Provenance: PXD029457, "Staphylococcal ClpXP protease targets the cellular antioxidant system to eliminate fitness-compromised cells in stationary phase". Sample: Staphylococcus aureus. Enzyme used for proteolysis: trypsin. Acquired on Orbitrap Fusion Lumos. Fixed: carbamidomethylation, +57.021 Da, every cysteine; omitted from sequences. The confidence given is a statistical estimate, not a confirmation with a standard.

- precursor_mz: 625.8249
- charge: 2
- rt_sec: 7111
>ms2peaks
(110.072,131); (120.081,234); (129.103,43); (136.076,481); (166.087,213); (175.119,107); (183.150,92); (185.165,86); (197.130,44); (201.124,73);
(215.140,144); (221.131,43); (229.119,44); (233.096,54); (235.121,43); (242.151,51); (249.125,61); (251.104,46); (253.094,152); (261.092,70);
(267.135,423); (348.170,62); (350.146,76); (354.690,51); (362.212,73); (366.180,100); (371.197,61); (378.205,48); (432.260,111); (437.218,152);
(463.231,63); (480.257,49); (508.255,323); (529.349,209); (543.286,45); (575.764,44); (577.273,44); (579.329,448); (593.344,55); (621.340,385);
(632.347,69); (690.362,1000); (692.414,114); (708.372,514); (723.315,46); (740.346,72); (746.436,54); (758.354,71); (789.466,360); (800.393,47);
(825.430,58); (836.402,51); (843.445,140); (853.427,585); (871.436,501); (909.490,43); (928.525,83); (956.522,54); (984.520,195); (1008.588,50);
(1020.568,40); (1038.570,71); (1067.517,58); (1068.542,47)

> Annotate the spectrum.
- y(1)+ +F, 166.087
- y(2)+ +T, 267.135
- y(4)+ +YL, 543.286
- b(2)+ +HD, 253.094
- b(3)+ +L, 366.180
- b(4)+ +A, 437.218
- b(5)+ +A, 508.255
- b(6)+ +L, 621.340
- b(7)+ +S, 708.372
- b(7)++, 354.690
- b(8)+ +Y, 871.436
- b(9)+ +L, 984.520
- y(2)-H2O+, 249.125
- y(3)-H2O+, 362.212
- b(3)-H2O+, 348.170
- b(7)-H2O+, 690.362
- b(8)-H2O+, 853.427
- a(5)+, 480.257
- a(6)+, 593.344
- a(8)+, 843.445
- a(9)+, 956.522
- internal LT-H2O, 197.130
- internal LS, 201.124
- internal LT, 215.140
- internal DL, 229.119
- internal SY, 251.104
- internal DLAA, 371.197
- internal YLT, 378.205
- immonium H, 110.072
- immonium F, 120.081
- immonium Y, 136.076

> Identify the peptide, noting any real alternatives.
HDLAALSYLTF
How sure: near certain, 99%

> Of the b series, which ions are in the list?
b2, b3, b4, b5, b6, b7, b8 and b9.

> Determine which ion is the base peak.
m/z 690.362 is identified as b(7)-H2O+, representing the first 7 residues (HDLAALS), charge 1+ after loss of water.

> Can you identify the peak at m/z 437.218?
m/z 437.218 is labelled b(4)+, which refers to the first 4 residues (HDLA), charge 1+.